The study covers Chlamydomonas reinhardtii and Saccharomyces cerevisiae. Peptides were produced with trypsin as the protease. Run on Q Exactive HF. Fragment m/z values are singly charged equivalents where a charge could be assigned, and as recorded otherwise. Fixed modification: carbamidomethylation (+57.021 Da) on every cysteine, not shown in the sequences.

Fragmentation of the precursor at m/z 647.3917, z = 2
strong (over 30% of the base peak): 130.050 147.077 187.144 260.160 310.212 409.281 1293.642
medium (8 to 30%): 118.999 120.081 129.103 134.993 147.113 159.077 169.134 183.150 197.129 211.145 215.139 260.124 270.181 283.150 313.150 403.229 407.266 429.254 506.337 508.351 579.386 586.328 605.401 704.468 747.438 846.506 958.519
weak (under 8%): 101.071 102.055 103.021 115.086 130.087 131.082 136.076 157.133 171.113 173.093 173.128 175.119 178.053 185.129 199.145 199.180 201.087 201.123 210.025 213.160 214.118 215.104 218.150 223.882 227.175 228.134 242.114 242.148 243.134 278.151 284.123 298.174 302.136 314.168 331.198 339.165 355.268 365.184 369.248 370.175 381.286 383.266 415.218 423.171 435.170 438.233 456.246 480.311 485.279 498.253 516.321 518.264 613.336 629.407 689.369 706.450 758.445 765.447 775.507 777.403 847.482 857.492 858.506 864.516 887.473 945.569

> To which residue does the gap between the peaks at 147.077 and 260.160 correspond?
Delta = 113.083; match: leucine or isoleucine (L/I) (residue mass 113.084).

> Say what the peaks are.
147.077 -> y1, 260.160 -> y2, 331.198 -> y3, 159.077 -> b2, 260.124 -> b3, 456.246 -> b5, 765.447 -> b8, 864.516 -> b9, 130.050 -> y1-17, 242.148 -> y2-18, 243.134 -> y2-17, 314.168 -> y3-17, 242.114 -> b3-18, 339.165 -> b4-18, 438.233 -> b5-18, 747.438 -> b8-18, 846.506 -> b9-18, 945.569 -> b10-18, 131.082 -> a2, 270.181 -> int(VVA), 298.174 -> int(TPV), 310.212 -> int(VPI), 369.248 -> int(VVVA), 383.266 -> int(VVAL), 407.266 -> int(PVPI), 409.281 -> int(VPIV), 506.337 -> int(PVPIV), 508.351 -> int(PIVVV), 579.386 -> int(PIVVVA), 605.401 -> int(PVPIVV), 101.071 -> imm Q

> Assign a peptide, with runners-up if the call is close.
SATPVPIVVVALQ
ID confidence: high, 99%

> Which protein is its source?
Putative proline--tRNA ligase YHR020W (YHR020W, P38708, Saccharomyces cerevisiae), residues 36 to 48.

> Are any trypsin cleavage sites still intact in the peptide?
No missed cleavages.